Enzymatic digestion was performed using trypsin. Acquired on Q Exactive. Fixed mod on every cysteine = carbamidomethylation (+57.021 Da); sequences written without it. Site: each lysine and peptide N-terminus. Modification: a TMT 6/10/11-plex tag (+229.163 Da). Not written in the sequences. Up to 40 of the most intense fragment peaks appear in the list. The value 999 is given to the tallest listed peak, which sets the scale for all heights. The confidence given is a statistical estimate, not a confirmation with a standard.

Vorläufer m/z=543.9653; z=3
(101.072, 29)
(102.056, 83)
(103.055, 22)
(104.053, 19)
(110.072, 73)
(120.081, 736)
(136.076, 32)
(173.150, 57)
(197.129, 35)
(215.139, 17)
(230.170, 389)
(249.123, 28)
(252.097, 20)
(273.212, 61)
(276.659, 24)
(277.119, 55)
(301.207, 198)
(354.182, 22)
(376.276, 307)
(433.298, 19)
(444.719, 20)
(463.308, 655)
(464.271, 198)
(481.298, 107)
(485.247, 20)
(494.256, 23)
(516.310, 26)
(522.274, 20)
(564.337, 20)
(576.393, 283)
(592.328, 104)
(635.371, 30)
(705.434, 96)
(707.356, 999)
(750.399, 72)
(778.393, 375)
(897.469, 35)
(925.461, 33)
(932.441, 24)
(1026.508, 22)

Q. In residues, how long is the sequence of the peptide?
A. It has 10 residues.

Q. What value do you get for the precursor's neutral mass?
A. First m/z − 1.00728, then × 3: 1628.874 Da.

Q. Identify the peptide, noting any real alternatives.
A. AYQDAFEISK 0.99

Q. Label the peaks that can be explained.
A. Q immonium at 101.072, E immonium at 102.056, F immonium at 120.081, Y immonium at 136.076, intact tag at 230.170, int. FE-CO at 249.123, a1 at 273.212, int. FE at 277.119, b1 at 301.207, y1 at 376.276, y2 at 463.308, b2 at 464.271, a3 at 564.337, y3 at 576.393, b3 at 592.328, y4 at 705.434, b4 at 707.356, a5 at 750.399, b5 at 778.393, a6 at 897.469, b6 at 925.461

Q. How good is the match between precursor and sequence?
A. Expected m/z 543.9678; deviation -4.6 ppm.

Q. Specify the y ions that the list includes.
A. y1, y2, y3 and y4.

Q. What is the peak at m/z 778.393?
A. m/z: 778.393 | Ion: b5 | Description: the first 5 residues (AYQDA), charge 1+